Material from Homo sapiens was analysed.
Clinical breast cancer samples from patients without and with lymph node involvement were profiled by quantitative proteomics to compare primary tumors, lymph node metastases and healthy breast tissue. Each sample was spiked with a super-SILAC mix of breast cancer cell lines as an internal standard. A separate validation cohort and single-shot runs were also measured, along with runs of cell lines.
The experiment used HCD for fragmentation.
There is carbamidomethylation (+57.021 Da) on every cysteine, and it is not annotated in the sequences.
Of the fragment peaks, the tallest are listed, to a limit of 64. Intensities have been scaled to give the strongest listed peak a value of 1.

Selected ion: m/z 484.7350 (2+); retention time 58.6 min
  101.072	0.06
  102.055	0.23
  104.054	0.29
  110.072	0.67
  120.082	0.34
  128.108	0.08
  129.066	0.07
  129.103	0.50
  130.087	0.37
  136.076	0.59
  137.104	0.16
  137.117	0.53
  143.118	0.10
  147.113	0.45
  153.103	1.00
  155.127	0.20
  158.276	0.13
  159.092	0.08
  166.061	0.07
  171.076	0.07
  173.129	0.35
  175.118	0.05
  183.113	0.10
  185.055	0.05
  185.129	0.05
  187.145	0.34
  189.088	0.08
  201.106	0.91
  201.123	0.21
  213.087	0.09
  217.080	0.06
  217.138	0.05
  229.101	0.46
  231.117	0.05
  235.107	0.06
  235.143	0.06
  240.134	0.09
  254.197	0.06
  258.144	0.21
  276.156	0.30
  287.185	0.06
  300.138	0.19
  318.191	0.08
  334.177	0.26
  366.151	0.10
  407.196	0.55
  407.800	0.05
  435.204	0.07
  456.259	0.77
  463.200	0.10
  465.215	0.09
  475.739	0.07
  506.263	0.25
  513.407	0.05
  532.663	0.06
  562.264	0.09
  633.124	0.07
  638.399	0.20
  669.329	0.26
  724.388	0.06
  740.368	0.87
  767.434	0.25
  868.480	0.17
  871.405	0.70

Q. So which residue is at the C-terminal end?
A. Lysine, i.e. K.

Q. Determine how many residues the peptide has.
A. A total of 8 residues.

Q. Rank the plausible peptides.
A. PMAYVMEK 99%

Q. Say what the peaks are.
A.
  102.055 imm(E)
  104.054 imm(M)
  129.103 y1-H2O
  130.087 y1-NH3
  136.076 imm(Y)
  147.113 y1
  201.106 a2
  229.101 b2
  231.117 internal VM
  235.107 internal AY
  258.144 y2-H2O
  276.156 y2
  300.138 b3
  334.177 internal AYV
  366.151 internal MAY
  407.196 y3
  435.204 a4
  463.200 b4
  465.215 internal MAYV
  506.263 y4
  562.264 b5
  669.329 y5
  740.368 y6
  871.405 y7

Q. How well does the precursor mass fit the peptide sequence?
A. Taking 484.7326 as the calculated m/z, the error equals +4.9 ppm.

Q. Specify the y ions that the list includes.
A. y1, y2, y3, y4, y5, y6 and y7.

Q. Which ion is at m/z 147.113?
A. m/z 147.113: y1, the last residue (K), charge 1+.

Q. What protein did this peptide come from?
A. Fructose-1,6-bisphosphatase 1 (FBP1, P09467), residues 284 to 291.